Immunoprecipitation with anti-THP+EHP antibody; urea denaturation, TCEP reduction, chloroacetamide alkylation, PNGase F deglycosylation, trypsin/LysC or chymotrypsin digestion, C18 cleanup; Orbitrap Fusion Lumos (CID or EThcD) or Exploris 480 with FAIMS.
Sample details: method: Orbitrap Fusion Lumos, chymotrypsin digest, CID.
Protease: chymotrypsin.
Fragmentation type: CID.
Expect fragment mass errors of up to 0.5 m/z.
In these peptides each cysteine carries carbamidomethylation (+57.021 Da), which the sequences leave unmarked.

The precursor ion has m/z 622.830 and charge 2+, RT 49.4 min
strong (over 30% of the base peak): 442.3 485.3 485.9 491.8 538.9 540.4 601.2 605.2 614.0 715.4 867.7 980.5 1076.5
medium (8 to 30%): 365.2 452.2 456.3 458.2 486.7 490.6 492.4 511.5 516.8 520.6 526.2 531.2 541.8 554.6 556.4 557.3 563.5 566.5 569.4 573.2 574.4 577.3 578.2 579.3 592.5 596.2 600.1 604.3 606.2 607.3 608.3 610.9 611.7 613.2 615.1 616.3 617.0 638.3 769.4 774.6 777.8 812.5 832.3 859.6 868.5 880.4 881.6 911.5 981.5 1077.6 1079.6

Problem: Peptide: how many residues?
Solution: Its length is 12 residues.

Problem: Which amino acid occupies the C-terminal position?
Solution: Phenylalanine, symbol F.

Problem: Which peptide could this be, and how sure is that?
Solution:
- PAPVSGEKDVVF: 99%

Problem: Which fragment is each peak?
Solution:
ion	m/z
y5	607.3
y8	880.4
y10	1076.5
y10²⁺	538.9
b4	365.2
b5	452.2
b7	638.3
b10	980.5
b11	1079.6
b11²⁺	540.4
prec-H2O²⁺	614.0
b10 M+1	981.5
y10 M+1	1077.6

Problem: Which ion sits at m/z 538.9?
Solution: The peak at m/z 538.9 is the ion y10²⁺, which here means the last 10 residues (PVSGEKDVVF), charge 2+.

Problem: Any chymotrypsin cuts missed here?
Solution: Count: 0.

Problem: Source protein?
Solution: Collagen alpha-3(VI) chain (COL6A3, P12111), residues 1021 to 1032.

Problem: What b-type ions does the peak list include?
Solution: b4, b5, b7, b10 and b11.